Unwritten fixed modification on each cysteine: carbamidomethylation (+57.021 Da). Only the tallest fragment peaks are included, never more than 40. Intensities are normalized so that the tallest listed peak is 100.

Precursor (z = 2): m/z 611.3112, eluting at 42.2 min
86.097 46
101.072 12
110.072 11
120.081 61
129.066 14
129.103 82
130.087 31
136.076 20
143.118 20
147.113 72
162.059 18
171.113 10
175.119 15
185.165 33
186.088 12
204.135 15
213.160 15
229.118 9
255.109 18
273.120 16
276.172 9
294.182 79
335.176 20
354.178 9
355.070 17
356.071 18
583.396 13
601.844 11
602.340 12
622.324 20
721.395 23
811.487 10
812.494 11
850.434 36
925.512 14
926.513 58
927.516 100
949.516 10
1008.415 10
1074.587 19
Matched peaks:
- y1-H2O, 129.103
- y1, 147.113
- y8, 850.434
- y1-NH3, 130.087
- y7, 721.395
- y6, 622.324
- y3, 335.176
- b4-H2O, 255.109
- b4, 273.120
- y2, 204.135
- b2, 129.066
- b3, 186.088
- a2, 101.072
- b5-H2O, 354.178
Top candidate: AGGSVEVSTVMGK
Certainty: almost certain
Next best: n/a
Modifications: none; Molecular formula: C50H88N14O19S; Calculated monoisotopic mass: 1220.6071 Da; Precursor mass error: +0.6 ppm; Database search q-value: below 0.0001; Species: Ectocarpus siliculosus; Order not fixed by the main ion series: A1-G2, S8-V10

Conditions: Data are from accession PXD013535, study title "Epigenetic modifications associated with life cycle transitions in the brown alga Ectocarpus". This sample is of Ectocarpus siliculosus origin. Sample details: strain: Ec32; material: histones from isolated nuclei; extract: acid-extracted histones, SDS-PAGE gel band, protease digest. Proteins were subjected to digestion with trypsin. Instrument and fragmentation method: Q Exactive HF-X, HCD.